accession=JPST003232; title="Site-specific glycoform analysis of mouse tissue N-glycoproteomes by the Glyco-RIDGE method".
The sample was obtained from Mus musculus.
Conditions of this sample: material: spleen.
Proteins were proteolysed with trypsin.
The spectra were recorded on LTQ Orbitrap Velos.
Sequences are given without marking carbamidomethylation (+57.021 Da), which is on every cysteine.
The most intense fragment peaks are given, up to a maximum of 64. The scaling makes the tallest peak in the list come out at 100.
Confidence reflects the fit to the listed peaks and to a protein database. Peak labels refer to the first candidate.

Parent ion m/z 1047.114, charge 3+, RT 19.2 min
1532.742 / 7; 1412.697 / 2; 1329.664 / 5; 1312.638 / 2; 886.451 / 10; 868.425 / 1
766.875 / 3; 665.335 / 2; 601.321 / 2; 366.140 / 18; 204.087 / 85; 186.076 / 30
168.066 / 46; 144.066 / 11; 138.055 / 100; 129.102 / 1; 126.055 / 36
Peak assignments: none
Best hit: no peptide assigned